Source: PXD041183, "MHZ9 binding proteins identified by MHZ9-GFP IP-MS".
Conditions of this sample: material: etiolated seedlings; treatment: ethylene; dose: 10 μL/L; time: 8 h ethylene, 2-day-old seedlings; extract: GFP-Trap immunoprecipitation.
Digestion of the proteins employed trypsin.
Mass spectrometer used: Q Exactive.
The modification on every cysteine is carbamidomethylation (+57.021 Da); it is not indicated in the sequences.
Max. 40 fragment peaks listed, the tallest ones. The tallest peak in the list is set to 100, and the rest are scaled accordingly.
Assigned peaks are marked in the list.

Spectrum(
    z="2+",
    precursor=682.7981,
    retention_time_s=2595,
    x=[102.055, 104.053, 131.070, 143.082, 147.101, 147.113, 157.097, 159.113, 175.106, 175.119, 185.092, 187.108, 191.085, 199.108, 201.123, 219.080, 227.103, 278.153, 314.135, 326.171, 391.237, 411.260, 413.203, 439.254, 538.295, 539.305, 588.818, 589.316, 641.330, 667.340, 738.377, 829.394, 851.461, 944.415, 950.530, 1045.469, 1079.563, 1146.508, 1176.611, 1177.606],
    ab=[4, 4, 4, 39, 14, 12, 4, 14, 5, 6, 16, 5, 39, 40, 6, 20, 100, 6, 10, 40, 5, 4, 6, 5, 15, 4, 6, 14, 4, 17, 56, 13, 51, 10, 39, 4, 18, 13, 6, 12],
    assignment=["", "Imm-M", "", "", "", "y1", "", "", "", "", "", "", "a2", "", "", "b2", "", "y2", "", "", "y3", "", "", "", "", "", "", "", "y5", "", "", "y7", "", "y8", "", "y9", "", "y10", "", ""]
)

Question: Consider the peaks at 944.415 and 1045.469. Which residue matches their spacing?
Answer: Gap of 101.054 observed, consistent with residue mass 101.048 for threonine (T).

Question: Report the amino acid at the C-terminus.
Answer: Lysine, written K.

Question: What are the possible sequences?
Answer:
- SMTTDGMSYLMK 0.99
Likely interfering peptide: VSPEVIAEYTVR/2 at m/z 681.87, with 175.119 y1; 187.108 b2; 413.203 b4; 538.295 y4; 667.340 y5; 738.377 y6; 851.461 y7; 950.530 y8